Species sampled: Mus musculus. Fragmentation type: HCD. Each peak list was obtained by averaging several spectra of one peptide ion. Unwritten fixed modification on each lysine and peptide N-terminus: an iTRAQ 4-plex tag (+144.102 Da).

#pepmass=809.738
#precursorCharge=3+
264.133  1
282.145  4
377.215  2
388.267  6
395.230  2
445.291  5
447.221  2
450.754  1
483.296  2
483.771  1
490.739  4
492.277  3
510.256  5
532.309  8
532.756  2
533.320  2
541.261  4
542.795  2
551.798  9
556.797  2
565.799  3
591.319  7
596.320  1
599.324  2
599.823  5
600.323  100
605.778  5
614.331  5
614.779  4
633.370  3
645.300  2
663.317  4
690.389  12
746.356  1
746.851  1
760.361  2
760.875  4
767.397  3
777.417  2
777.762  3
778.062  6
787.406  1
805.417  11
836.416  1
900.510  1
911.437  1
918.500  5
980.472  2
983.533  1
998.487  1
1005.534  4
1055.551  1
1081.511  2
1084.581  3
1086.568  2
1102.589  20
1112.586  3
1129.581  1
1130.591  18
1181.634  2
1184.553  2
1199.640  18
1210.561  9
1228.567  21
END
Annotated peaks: 600.32 (y11²⁺) | 1228.57 (b10) | 1102.59 (y10) | 1130.59 (b10-H3PO4) | 1199.64 (y11) | 690.39 (y6) | 805.42 (y7) | 551.80 (y10²⁺) | 1210.56 (b10-H2O) | 591.32 (y11-H2O²⁺) | 388.27 (y2) | 445.29 (y3) | 510.26 (internal PPSLD) | 605.78 (b10-H2O²⁺) | 614.33 (b11-H3PO4²⁺) | 918.50 (y8) | 1005.53 (y9) | 663.32 (b11²⁺) | 541.26 (b9-H2O²⁺) | 614.78 (b10²⁺) | 282.15 (b3-H2O²⁺) | 490.74 (b8-H2O²⁺) | 565.80 (b10-H3PO4²⁺) | 767.40 (b5) | 1084.58 (y10-H2O) | 633.37 (y5) | 1081.51 (b9-H2O) | 980.47 (b8-H2O) | 542.80 (y10-H2O²⁺) | 447.22 (b7-H2O²⁺) | 395.23 (internal PPSL) | 1181.63 (y11-H2O) | 998.49 (b8) | 746.85 (b13-NH3²⁺) | 746.36 (b13-H2O²⁺) | 911.44 (b7) | 450.75 (b8-H3PO4²⁺) | 787.41 (y15²⁺) | 836.42 (b6-H2O) | 900.51 (b8-H3PO4)
Best hit: RLS[+79.9663]SVSGSTEPPSLDGTSGPK, 45% or RLSS[+79.9663]VSGSTEPPSLDGTSGPK, 35% or RLSSVSGS[+79.9663]TEPPSLDGTSGPK, 10% or RLSSVS[+79.9663]GSTEPPSLDGTSGPK, 10%
The site of the modification is ambiguous.
From protein: Caskin-2 (Caskin2, Q8VHK1)
Species: Mus musculus